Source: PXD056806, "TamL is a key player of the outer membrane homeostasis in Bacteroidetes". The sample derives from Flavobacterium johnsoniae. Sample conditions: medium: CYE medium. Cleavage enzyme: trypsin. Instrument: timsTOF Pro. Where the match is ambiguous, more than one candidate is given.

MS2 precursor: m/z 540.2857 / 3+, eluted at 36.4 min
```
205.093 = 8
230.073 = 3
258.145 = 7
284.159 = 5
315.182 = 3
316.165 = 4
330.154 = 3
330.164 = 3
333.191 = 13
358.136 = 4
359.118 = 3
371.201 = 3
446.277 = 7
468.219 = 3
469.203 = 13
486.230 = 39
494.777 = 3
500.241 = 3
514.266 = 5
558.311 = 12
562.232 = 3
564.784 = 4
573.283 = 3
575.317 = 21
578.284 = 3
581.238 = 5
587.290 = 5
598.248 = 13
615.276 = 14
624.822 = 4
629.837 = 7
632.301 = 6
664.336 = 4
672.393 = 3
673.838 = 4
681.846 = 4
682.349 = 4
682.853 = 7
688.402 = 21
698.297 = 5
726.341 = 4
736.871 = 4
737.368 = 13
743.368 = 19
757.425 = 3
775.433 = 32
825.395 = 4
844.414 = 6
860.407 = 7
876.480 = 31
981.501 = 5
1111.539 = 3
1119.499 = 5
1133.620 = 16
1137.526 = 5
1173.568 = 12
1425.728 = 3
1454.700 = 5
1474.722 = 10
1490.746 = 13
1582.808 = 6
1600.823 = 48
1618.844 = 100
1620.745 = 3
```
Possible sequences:
1. KQNDEKTSLEIWK | near certain
PTMs: none
Formula: C71H115N19O24
Theoretical neutral mass: 1617.8362 Da
Backbone bonds with an ion: 12 of 12
Protein's organism: Flavobacterium johnsoniae
Order taken from the database: none
Explained peaks: internal EK at 258.145; y2-H2O at 315.182; y2-NH3 at 316.165; internal SLE at 330.164; y2 at 333.191; internal QND at 358.136; internal NDE at 359.118; b3 at 371.201; y3 at 446.277; b4-H2O at 468.219; b4-NH3 at 469.203; b4 at 486.230; y9-H2O++ at 558.311; y4 at 575.317; b10-H2O++ at 578.284; b10++ at 587.290; b5-NH3 at 598.248; b5 at 615.276; y10++ at 624.822; y11++ at 681.846; y11++ iso1 at 682.349; y11++ iso2 at 682.853; y5 at 688.402; b6-NH3 at 726.341; b12++ at 736.871; y12-NH3++ at 737.368; b6 at 743.368; y6-H2O at 757.425; y6 at 775.433; b7 at 844.414; y7 at 876.480; y9 at 1133.620; b10 at 1173.568; y12 at 1490.746; prec at 1618.844